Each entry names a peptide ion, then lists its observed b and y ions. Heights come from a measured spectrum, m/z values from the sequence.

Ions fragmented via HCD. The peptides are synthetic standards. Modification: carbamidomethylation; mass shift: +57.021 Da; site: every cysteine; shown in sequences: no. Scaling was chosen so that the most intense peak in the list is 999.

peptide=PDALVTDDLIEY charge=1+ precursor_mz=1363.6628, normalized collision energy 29
<213.09, 89> b2
<284.12, 580> b3
<397.21, 999> b4
<424.21, 15> y3
<496.28, 777> b5
<597.32, 234> b6
<712.35, 413> b7
<827.38, 918> b8
<868.39, 25> y7
<940.46, 788> b9
<1053.55, 284> b10
<1182.59, 156> b11

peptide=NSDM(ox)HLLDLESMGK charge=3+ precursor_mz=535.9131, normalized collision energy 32
<147.11, 749> y1
<202.08, 194> b2
<204.13, 933> y2
<335.17, 417> y3
<422.21, 999> y4
<551.25, 727> y5
<571.80, 235> y10 2+
<664.33, 638> y6
<702.83, 187> y12 2+
<746.34, 403> y13 2+
<779.36, 918> y7
<827.37, 71> b7
<892.44, 671> y8
<1005.53, 388> y9
<1142.59, 219> y10

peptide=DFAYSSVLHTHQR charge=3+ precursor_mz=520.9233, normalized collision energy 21
<263.10, 263> b2
<303.18, 3> y2
<334.14, 160> b3
<339.68, 4> y5 2+
<396.22, 7> y6 2+
<445.75, 11> y7 2+
<489.27, 79> y8 2+
<497.20, 24> b4
<532.78, 324> y9 2+
<541.28, 10> y4
<584.24, 11> b5
<614.32, 573> y10 2+
<649.83, 999> y11 2+
<678.34, 11> y5
<723.37, 6> y12 2+
<791.43, 8> y6

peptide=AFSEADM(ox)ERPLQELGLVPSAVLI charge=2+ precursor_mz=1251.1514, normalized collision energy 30
<245.19, 38> y2
<599.38, 999> y6
<696.32, 51> b12 2+
<698.44, 151> y7
<760.84, 213> b13 2+
<817.38, 46> b14 2+
<845.89, 556> b15 2+
<902.43, 233> b16 2+
<951.97, 115> b17 2+
<1053.43, 142> b9
<1263.57, 50> b11
<1803.86, 60> b16
<1902.93, 338> b17

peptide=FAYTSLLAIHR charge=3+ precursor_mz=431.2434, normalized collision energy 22
<156.59, 7> y2 2+
<175.12, 49> y1
<213.13, 22> y3 2+
<219.11, 339> b2
<248.65, 54> y4 2+
<305.20, 75> y5 2+
<312.18, 102> y2
<361.74, 30> y6 2+
<382.18, 21> b3
<405.25, 137> y7 2+
<425.26, 163> y3
<455.78, 269> y8 2+
<483.22, 11> b4
<496.30, 345> y4
<537.31, 999> y9 2+
<570.26, 16> b5
<572.83, 377> y10 2+
<609.38, 170> y5
<683.34, 37> b6
<722.47, 35> y6
<796.42, 9> b7
<809.50, 105> y7
<867.46, 3> b8
<910.55, 32> y8